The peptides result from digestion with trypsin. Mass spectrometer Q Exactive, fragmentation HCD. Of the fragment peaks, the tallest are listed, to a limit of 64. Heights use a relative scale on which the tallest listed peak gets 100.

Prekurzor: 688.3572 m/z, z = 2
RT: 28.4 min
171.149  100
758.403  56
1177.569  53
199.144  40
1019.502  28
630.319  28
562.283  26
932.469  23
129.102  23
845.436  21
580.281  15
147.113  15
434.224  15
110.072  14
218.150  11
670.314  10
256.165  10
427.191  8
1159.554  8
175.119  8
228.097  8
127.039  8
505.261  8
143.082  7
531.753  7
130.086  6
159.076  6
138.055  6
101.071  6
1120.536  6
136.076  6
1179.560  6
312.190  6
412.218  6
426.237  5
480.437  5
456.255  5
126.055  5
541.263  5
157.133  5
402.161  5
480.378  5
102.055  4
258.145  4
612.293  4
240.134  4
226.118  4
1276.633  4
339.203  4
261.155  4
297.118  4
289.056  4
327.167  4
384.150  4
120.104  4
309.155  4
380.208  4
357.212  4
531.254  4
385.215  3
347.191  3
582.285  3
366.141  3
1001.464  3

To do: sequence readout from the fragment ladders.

Neutral mass 1374.700 Da (precursor m/z 688.3572, 2+).

y ions read from the C-terminal end; the starting point is water plus a proton (19.018):
y1 147.113: +128.095 = K
y2 218.150: +71.037 = A
y3 347.191: +129.041 = E
y4 434.224: +87.033 = S
y5 505.261: +71.037 = A
y6 562.283: +57.022 = G
y8 758.403: +196.120 = a gap consistent with P + V
y9 845.436: +87.033 = S
y10 932.469: +87.033 = S
y11 1019.502: +87.033 = S
y13 1177.569: +158.067 = a gap consistent with A + S, or G + T
y14 1276.633: +99.064 = V
From the last y ion up to MH+: 99.07 = V

We read the b series from the N-terminus, starting from a proton (1.007):
b2 199.144: +198.137 = perhaps V + V
b3 256.165: +57.021 = G
b4 357.212: +101.047 = T

Putting the steps together: VVGTSSS<196.120>GASEAK. This is not a full sequence.

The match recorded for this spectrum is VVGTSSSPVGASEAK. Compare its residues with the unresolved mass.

- PV: calculated 196.121, observed 196.120
The whole peptide comes to 1374.699 Da, against 1374.700 measured.

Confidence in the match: almost certain, 99%
Peak identities:
102.055 → imm. E
129.102 → y(1)-H2O+
130.086 → y(1)-NH3+
147.113 → y(1)+
159.076 → int(GT)
171.149 → a(2)+
199.144 → b(2)+
218.150 → y(2)+
240.134 → int(VGT-H2O)
256.165 → b(3)+
258.145 → int(VGT)
339.203 → b(4)-H2O+
347.191 → y(3)+
357.212 → b(4)+
412.218 → int(PVGAS)
426.237 → b(5)-H2O+
434.224 → y(4)+
505.261 → y(5)+
541.263 → int(PVGASE)
562.283 → y(6)+
580.281 → y(13)-H2O++
758.403 → y(8)+
845.436 → y(9)+
932.469 → y(10)+
1019.502 → y(11)+
1159.554 → y(13)-H2O+
1177.569 → y(13)+
1276.633 → y(14)+